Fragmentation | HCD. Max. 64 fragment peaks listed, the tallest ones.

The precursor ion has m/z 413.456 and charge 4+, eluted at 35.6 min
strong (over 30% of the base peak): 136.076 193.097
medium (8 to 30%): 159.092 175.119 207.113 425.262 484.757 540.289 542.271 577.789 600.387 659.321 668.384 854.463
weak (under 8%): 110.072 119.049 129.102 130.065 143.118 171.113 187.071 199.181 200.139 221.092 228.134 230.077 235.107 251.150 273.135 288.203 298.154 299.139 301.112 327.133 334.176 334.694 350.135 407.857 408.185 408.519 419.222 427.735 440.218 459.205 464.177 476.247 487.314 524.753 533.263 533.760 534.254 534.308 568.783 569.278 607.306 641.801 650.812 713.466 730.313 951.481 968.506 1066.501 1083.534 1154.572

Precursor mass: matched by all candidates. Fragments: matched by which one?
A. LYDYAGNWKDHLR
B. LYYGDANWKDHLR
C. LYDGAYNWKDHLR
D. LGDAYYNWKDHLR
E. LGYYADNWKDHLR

It is E, LGYYADNWKDHLR.

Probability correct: 99%
What each peak is:
  175.119 y1 +R
  288.203 y2 +L
  425.262 y3 +H
  540.289 y4 +D
  668.384 y5 +K
  334.694 y5²⁺
  854.463 y6 +W
  427.735 y6²⁺
  968.506 y7 +N
  484.757 y7²⁺
  1083.534 y8 +D
  542.271 y8²⁺
  1154.572 y9 +A
  577.789 y9²⁺
  659.321 y10²⁺ +Y
  171.113 b2 +LG
  334.176 b3 +Y
  419.222 y6-NH3²⁺
  951.481 y7-NH3
  476.247 y7-NH3²⁺
  1066.501 y8-NH3
  533.263 y8-H2O²⁺
  533.760 y8-NH3²⁺
  568.783 y9-H2O²⁺
  569.278 y9-NH3²⁺
  650.812 y10-NH3²⁺
  143.118 a2
  187.071 int. AD
  193.097 int. GY-CO
  207.113 int. YA-CO
  221.092 int. GY
  230.077 int. DN
  235.107 int. YA
  251.150 int. HL
  299.139 int. YY-CO
  301.112 int. ADN
  327.133 int. YY
  350.135 int. YAD
  464.177 int. YADN
  110.072 immonium H
  136.076 immonium Y
  159.092 immonium W